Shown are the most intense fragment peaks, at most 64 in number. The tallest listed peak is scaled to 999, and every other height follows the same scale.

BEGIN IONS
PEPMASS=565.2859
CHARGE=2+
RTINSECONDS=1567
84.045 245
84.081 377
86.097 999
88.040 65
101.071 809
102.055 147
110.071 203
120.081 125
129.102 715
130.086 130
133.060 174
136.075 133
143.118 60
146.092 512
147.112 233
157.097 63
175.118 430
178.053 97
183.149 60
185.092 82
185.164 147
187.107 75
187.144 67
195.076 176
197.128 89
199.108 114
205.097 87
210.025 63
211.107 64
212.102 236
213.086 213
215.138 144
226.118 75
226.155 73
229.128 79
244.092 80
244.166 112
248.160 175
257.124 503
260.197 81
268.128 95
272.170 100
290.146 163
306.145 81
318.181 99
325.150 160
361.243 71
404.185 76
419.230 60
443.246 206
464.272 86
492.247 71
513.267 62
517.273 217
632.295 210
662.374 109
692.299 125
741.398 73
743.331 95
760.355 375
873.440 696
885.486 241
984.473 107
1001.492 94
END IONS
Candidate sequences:
1) [+57.0215]-AQLQDLNDR 90%
PTMs: carbamidomethylation on the N-terminus
Elemental formula: C45H76N16O18
Mass error: +4.3 ppm
Matched intensity: 44%
Bond coverage: 8 of 8
Protein: Neurofilament light polypeptide (NEFL, P07196)
Order taken from the database: none
Assignments:
84.05  immonium Q-NH3
86.10  immonium L/I
88.04  immonium D
101.07  a1
175.12  y1
229.13  a2
244.09  int QD
257.12  b2
290.15  y2
404.19  y3
492.25  y8-H2O^2+
517.27  y4
632.30  y5
743.33  y6-NH3
760.36  y6
873.44  y7
984.47  y8-NH3
1001.49  y8

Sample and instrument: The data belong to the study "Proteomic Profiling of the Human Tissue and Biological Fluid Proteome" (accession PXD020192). Sample source (organism): Homo sapiens. Sample details: material: frontal cortex; clinical group: normal. Protease: trypsin. Mass spectrometer Q Exactive HF, fragmentation HCD.